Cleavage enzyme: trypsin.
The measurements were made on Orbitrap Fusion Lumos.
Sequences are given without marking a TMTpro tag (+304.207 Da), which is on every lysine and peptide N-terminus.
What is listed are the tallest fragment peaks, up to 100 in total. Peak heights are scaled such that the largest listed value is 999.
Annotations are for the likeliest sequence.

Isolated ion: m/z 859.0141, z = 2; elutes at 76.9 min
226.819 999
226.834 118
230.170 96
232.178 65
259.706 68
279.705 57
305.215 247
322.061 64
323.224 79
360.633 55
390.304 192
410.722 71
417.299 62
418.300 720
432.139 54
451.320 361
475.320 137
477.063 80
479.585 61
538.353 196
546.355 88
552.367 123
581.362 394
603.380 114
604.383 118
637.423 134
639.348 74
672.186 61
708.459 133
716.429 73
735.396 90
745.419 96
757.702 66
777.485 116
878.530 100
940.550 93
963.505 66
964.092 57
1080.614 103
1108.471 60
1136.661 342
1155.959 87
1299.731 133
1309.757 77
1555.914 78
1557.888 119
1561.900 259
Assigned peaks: tag ion (305.22), a1 (390.30), b1 (418.30), y1 (451.32), y2 (538.35), b2 (581.36), y3 (637.42), y4 (708.46), b4 (777.49), b5 (878.53), y6 (940.55), b7 (1080.61), y8 (1136.66), y9 (1299.73)
Matches:
* LYPVTMAVSK, probability 0.99
PTMs: only the fixed ones | Chemical formula: C67[13C]14H135N13[15N]4O20S | Calculated monoisotopic mass: 1716.0141 Da | Precursor error: -0.3 ppm | Bond coverage: 8 of 9 | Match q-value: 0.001 | Neutral mass: 1716.014 Da